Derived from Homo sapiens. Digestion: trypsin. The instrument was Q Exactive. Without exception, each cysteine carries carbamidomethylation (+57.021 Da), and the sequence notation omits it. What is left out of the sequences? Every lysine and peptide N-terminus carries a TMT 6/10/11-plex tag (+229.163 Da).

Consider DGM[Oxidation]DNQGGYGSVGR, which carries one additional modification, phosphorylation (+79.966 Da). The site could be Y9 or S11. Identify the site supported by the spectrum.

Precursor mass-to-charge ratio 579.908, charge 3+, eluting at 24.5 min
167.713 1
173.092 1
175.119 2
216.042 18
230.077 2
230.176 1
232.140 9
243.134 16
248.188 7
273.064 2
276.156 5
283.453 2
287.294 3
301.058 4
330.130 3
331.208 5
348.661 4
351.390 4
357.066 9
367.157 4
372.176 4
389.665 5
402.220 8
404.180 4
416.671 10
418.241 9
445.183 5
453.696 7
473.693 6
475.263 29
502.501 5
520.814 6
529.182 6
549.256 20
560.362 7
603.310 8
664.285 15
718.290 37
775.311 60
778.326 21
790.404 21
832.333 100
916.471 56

Supporting ion data: y4 at 418.241 and y5 at 475.263. Fit: Y9, not S11. Assigned site Y9: DGM[Oxidation]DNQGGY[Phospho]GSVGR.

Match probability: 0.99
Fragment matches: y1 at 175.119, y2 at 232.140, y3 at 331.208, y4 at 418.241, y5 at 475.263, y6 at 718.290, y7 at 775.311, y8 at 832.333, y8(2+) at 416.671, b2 at 402.220, b3 at 549.256, b4 at 664.285, b5 at 778.326, internal DN at 230.077, internal GY[Phospho]-28 at 273.064, internal GY[Phospho] at 301.058, Y(ph) immonium at 216.042